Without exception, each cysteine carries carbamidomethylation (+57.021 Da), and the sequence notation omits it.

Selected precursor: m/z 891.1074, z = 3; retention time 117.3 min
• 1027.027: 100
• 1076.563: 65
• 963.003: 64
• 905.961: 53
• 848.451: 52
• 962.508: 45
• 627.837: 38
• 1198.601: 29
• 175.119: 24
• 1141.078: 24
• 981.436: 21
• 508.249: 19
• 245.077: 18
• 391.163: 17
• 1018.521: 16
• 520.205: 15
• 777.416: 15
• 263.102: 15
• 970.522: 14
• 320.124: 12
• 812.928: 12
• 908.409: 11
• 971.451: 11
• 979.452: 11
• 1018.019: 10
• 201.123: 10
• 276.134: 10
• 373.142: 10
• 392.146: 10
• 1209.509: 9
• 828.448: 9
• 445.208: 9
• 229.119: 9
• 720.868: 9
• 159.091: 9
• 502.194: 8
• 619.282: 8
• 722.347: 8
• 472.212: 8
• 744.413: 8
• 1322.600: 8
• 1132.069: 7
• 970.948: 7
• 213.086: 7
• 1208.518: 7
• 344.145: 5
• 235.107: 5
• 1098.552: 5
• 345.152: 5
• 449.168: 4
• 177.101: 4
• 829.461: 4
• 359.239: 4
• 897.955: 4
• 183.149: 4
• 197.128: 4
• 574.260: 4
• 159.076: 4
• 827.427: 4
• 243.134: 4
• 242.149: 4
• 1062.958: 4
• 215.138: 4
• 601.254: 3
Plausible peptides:
#1 AGFDEVEIDAALADRQPEAQWLAR [firm]
Mods: none; Theoretical neutral mass: 2670.3038 Da; Precursor error: -1.3 ppm; Explained intensity: 79%; Source protein: Oxidoreductase probably involved in sulfite reduction (SPO2636, Q5LQ60); Residues: 98-121; Order not shown by the fragments: A1-F3, A13-D14, P17-E18, A19-W21, L22-A23
Peak identities:
ion	m/z
y1	175.119
y3	359.239
y6	744.413
y8	970.522
y9	1098.552
y10²⁺	627.837
y12²⁺	720.868
y13²⁺	777.416
y14²⁺	812.928
y15²⁺	848.451
y16²⁺	905.961
y17²⁺	962.508
y18²⁺	1027.027
y19²⁺	1076.563
y20²⁺	1141.078
y21²⁺	1198.601
b3	276.134
b4	391.163
b5	520.205
b6	619.282
y18-H2O²⁺	1018.019
y18-NH3²⁺	1018.521
y20-H2O²⁺	1132.069
b5-H2O	502.194
b6-H2O	601.254
int. EV-CO	201.123
int. EI-CO	215.138
int. EV	229.119
int. FD-CO	235.107
int. EI	243.134
int. DE	245.077
int. FD	263.102
int. GFD	320.124
int. DEV	344.145
int. FDE	392.146
int. GFDE	449.168
imm. W	159.091
y17²⁺ isotope	963.003

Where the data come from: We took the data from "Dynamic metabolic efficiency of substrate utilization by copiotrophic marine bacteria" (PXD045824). The study's record names Alteromonas macleodii and Ruegeria pomeroyi DSS-3. Experimental condition: strain: DSS-3; material: cells; medium: acetate. The sample was digested using trypsin. Tandem mass spectra were obtained on Orbitrap Fusion.